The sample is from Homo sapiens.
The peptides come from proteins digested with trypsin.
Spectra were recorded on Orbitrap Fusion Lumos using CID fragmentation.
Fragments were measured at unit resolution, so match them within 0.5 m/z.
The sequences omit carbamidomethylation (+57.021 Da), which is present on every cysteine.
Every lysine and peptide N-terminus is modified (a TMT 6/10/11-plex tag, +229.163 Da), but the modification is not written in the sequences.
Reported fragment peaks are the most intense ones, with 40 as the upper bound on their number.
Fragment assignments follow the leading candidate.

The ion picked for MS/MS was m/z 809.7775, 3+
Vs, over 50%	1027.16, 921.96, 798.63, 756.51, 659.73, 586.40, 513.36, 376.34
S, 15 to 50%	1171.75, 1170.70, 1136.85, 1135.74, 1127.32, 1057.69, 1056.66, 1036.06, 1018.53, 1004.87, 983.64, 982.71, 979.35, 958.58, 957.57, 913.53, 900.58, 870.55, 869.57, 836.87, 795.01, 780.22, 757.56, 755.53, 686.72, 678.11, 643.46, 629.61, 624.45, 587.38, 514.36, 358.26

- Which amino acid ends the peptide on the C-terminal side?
  It is lysine (K).

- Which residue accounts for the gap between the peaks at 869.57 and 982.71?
  The gap equals 113.14 and corresponds to leucine or isoleucine (L/I), which has a residue mass of 113.08.

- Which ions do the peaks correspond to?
  b1 at 358.26, y1 at 376.34, y2 at 513.36, y2 iso1 at 514.36, b3 at 586.40, b3 iso1 at 587.38, y3-NH3 at 624.45, y8 2+ at 629.61, b4 at 643.46, b11 2+ at 659.73, y9 2+ at 686.72, y4 at 755.53, b5 at 756.51, b5 iso1 at 757.56, b13 2+ at 780.22, b14 2+ or y13 2+ at 836.87, y5 at 869.57, y5 iso1 at 870.55, b7 at 900.58, y15 2+ at 921.96, b8 at 957.57, y16 2+ at 979.35, y6 at 982.71, y6 iso1 at 983.64, b9 at 1056.66, b9 iso1 at 1057.69, b10 at 1170.70, b10 iso1 at 1171.75

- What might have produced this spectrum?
  QIDGIGSGVNFQLNNQHK
Estimated confidence: 99%